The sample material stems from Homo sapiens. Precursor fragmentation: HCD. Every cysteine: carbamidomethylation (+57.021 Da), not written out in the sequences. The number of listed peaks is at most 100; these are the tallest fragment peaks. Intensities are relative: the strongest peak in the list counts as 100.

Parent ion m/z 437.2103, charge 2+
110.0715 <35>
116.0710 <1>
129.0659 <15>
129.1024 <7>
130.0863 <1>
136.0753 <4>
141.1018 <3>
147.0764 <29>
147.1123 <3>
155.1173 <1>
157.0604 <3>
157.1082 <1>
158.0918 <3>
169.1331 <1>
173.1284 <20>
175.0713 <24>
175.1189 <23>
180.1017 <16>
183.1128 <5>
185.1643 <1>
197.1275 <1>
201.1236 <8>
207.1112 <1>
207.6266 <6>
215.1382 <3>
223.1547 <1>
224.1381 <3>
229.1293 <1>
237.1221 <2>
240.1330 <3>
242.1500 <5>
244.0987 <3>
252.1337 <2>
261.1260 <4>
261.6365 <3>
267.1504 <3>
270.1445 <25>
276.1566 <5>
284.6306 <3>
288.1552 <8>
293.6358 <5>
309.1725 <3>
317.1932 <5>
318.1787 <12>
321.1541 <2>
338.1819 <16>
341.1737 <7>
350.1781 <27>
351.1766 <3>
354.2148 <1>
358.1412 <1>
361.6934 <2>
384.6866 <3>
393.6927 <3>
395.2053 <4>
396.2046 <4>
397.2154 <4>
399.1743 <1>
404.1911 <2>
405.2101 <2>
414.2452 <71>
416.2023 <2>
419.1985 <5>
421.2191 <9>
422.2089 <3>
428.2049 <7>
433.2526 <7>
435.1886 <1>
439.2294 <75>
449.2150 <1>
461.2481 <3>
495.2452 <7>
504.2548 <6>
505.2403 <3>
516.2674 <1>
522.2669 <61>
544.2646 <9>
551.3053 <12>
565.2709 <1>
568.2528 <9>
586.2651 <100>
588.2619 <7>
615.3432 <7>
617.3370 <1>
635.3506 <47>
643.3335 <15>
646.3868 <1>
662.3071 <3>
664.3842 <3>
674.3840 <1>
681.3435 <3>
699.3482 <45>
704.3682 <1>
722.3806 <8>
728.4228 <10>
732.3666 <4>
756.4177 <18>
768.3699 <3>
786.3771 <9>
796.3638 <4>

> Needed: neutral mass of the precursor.
Multiplying (m/z − 1.00728) by 2 gives a neutral mass of 872.406 Da.

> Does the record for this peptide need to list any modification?
Yes, oxidation on M4.

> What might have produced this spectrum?
SSLM(+15.99)TYR [firm, 99%]

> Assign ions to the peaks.
175.1189 [y1+], 338.1819 [y2+], 439.2294 [y3+], 586.2651 [y4+], 293.6358 [y4++], 699.3482 [y5+], 350.1781 [y5++], 786.3771 [y6+], 393.6927 [y6++], 175.0713 [b2+], 288.1552 [b3+], 435.1886 [b4+], 157.1082 [y1-H2O+], 158.0918 [y1-NH3+], 321.1541 [y2-NH3+], 421.2191 [y3-H2O+], 522.2669 [y4-CH4SO+], 568.2528 [y4-H2O+], 261.6365 [y4-CH4SO++], 284.6306 [y4-H2O++], 635.3506 [y5-CH4SO+], 681.3435 [y5-H2O+], 318.1787 [y5-CH4SO++], 341.1737 [y5-H2O++], 722.3806 [y6-CH4SO+], 768.3699 [y6-H2O+], 361.6934 [y6-CH4SO++], 384.6866 [y6-H2O++], 157.0604 [b2-H2O+], 270.1445 [b3-H2O+], 147.0764 [a2+], 405.2101 [precursor-CH4SO++], 428.2049 [precursor-H2O++], 173.1284 [internal-SL-CO], 183.1128 [internal-SL-H2O], 201.1236 [internal-SL], 261.1260 [internal-LM(+15.99)], 136.0753 [Imm-Y]